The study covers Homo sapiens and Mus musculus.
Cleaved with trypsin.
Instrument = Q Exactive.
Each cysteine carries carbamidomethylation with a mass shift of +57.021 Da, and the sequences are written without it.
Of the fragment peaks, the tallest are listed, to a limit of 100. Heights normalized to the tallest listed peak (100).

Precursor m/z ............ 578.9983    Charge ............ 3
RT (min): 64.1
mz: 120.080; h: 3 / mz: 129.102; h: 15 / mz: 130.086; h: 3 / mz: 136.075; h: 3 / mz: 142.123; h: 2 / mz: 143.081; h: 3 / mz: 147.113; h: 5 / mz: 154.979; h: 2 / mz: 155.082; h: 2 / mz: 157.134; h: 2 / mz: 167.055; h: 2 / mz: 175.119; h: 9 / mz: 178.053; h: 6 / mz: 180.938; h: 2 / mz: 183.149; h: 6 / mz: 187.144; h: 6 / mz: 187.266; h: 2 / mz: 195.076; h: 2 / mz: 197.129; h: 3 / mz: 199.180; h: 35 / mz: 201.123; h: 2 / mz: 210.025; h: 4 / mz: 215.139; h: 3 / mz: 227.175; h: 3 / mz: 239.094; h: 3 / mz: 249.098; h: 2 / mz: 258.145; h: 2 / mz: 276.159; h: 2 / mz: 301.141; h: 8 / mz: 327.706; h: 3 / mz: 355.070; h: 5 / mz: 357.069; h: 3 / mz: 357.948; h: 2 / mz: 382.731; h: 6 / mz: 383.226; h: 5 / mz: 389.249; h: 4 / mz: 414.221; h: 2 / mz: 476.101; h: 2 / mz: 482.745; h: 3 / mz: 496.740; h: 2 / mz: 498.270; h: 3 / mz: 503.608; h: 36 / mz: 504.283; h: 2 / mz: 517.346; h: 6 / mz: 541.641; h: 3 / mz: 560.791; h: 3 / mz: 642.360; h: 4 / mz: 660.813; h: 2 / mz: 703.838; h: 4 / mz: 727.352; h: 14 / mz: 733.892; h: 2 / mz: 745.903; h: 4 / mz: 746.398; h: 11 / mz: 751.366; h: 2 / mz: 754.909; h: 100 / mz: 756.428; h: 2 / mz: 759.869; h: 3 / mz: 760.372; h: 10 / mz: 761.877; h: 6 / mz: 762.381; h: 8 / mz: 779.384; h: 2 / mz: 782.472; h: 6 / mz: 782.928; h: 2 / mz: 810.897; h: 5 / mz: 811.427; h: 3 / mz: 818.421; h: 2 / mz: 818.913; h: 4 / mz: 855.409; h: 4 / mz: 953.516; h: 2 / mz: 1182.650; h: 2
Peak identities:
175.119,y1
389.249,y3
517.346,y4
327.706,y5++
782.472,y6
642.360,y10++
754.909,y12++
503.608,y12+++
227.175,b2
953.516,b8
382.731,y6-H2O++
383.226,y6-NH3++
745.903,y12-H2O++
746.398,y12-NH3++
199.180,a2
187.144,LT-CO internal
197.129,LT-H2O internal
215.139,LT internal
727.352,PQRVMD internal
Putative peptide: LIPQRVMDQHKLTR (99%)
Modifications: none
Monoisotopic mass: 1733.9723 Da
Share of listed intensity explained: 60%
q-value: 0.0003
Protein match: Ezrin (EZR, P15311)
Protein positions: 152-165
Species: Homo sapiens
Measured neutral mass: 1733.973 Da
Order not fixed by the main ion series: P3-Q4, R5-D8, L12-T13